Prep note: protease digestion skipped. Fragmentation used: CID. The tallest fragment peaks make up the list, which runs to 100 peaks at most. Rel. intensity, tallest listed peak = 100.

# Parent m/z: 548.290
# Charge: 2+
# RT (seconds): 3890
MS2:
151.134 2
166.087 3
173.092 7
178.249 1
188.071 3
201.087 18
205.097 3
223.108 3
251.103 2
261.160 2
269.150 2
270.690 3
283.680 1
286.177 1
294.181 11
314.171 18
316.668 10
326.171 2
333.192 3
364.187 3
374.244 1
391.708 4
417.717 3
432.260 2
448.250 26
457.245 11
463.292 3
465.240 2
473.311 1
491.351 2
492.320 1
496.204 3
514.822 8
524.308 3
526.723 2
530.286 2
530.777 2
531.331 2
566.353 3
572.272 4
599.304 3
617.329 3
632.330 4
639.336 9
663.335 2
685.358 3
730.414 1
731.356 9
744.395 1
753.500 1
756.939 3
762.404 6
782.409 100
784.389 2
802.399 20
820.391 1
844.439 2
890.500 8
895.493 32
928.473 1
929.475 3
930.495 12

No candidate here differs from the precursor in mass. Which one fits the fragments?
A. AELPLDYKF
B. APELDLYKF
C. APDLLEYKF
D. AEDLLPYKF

AELPLDYKF, labeled A.

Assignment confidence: near certain
Matched peaks:
| m/z | ion |
|---|---|
| 166.087 | y1 |
| 173.092 | a2 |
| 201.087 | b2 |
| 286.177 | a3 |
| 294.181 | y2 |
| 314.171 | b3 |
| 326.171 | internal PLD |
| 391.708 | y6(2+) |
| 448.250 | y7(2+) |
| 457.245 | y3 |
| 524.308 | b5 |
| 572.272 | y4 |
| 617.329 | internal PLDYK |
| 639.336 | b6 |
| 685.358 | y5 |
| 782.409 | y6 |
| 784.389 | b7-18 |
| 802.399 | b7 |
| 895.493 | y7 |
| 930.495 | b8 |
Probable co-eluting peptide: GEYTLVVKW (2+, m/z 547.80): y1 205.097, y2 333.192, y3 432.260, y4 531.331, b6 663.335, b7 762.404, b8 890.500